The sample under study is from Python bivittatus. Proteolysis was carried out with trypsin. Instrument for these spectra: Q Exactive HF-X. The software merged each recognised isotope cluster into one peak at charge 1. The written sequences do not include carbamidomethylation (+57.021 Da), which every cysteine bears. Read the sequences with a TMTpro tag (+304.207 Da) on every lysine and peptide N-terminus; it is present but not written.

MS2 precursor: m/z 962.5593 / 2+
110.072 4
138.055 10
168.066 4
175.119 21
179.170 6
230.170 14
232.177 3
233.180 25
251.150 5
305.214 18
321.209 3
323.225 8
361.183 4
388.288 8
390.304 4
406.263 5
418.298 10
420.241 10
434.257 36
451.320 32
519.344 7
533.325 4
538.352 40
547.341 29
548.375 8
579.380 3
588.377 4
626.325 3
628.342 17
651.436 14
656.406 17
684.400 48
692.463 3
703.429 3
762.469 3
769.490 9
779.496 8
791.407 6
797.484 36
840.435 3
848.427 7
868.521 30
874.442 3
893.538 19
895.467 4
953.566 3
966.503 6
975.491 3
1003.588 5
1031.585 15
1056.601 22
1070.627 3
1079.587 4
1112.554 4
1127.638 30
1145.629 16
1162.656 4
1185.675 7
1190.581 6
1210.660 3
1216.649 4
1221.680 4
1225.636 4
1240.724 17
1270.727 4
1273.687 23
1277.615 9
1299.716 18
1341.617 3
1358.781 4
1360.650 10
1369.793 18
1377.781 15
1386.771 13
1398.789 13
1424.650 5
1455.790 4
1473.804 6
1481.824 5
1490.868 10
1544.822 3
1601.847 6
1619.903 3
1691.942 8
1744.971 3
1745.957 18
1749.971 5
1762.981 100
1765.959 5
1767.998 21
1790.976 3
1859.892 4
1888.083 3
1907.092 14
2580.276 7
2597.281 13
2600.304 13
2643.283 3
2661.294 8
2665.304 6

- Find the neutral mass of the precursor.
  The m/z less the proton mass (1.00728), all multiplied by 2, is 1923.104 Da.

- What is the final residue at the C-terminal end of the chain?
  Residue: lysine (K).

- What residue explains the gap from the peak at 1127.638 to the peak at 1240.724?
  Measured gap 113.086 versus residue mass 113.084: a match to leucine or isoleucine (L/I).

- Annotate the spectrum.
  * 451.320 = y1 +K
* 538.352 = y2 +S
* 651.436 = y3 +I
* 779.496 = y4 +Q
* 893.538 = y5 +N
* 1056.601 = y6 +Y
* 1127.638 = y7 +A
* 1240.724 = y8 +L
* 1377.781 = y9 +H
* 1490.868 = y10 +L
* 434.257 = b1 +E
* 547.341 = b2 +L
* 684.400 = b3 +H
* 797.484 = b4 +L
* 868.521 = b5 +A
* 1031.585 = b6 +Y
* 1145.629 = b7 +N
* 1273.687 = b8 +Q
* 1386.771 = b9 +I
* 1473.804 = b10 +S
* 762.469 = y4-NH3
* 628.342 = b8-H2O++
* 1455.790 = b10-H2O
* 406.263 = a1
* 519.344 = a2
* 656.406 = a3
* 769.490 = a4
* 1003.588 = a6
* 1358.781 = a9
* 251.150 = int LH
* 110.072 = imm H
* 305.214 = whole tag

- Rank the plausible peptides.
  ELHLAYNQISK
P(correct): 99%
Not ruled out: none in contention